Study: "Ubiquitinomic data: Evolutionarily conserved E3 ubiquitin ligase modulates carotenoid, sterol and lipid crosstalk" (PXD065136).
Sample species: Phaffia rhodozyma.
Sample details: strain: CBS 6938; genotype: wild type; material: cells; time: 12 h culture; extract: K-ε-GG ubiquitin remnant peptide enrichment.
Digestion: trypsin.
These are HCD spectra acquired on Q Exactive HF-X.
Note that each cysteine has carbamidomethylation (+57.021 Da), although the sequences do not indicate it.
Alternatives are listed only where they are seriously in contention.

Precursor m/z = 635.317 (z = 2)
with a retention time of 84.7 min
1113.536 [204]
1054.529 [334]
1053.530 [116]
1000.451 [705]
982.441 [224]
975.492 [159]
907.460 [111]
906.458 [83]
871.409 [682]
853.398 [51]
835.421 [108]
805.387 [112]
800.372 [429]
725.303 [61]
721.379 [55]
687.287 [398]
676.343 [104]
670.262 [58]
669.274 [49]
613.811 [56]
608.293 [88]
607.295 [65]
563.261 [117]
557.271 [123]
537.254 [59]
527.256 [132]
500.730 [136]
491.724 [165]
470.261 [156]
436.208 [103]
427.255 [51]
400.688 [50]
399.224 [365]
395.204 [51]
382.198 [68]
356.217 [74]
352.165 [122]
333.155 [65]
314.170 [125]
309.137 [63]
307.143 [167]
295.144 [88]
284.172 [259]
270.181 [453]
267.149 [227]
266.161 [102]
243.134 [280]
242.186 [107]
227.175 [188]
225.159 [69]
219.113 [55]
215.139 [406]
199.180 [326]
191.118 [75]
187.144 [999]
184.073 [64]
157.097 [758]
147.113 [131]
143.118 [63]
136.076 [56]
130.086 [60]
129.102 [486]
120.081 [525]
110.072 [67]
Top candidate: FFGIELGAQCK
ID confidence: near certain, 99%
Mods: only the fixed ones; Formula: C58H88N14O16S; Calculated mass: 1268.6223 Da; Bond coverage: 7 of 10; Protein's organism: Phaffia rhodozyma; Measured neutral mass: 1268.619 Da; Order taken from the database: G7-Q9
What each peak is: imm. F (120.081), y1-H2O (129.102), y1-NH3 (130.086), y1 (147.113), a2 (267.149), b2 (295.144), y2 (307.143), b3 (352.165), y5 (563.261), y6 (676.343), y7 (805.387), y9 (975.492)